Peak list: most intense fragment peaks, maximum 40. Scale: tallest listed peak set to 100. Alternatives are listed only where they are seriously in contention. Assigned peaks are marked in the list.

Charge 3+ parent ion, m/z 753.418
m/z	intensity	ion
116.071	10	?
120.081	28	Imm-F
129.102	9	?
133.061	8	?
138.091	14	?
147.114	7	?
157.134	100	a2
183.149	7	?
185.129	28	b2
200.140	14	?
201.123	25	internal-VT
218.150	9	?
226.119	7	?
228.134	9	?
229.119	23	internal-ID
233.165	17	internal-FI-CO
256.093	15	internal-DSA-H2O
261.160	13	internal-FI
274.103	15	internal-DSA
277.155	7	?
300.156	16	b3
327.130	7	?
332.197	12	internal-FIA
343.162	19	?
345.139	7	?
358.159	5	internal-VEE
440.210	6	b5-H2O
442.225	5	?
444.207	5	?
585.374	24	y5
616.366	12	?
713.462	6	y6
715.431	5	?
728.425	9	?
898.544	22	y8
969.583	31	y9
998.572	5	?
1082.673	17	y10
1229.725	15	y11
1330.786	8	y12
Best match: AIDSAVEELTFIAGQKPVVTR[+14.0157] (very low, 35%)

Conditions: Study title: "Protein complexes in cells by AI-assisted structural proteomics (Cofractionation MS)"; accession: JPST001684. The sample analysed here came from Bacillus subtilis subsp. subtilis str. 168. Recorded for this sample: strain: 168. The proteins were cleaved with trypsin. MS instrument: Q Exactive.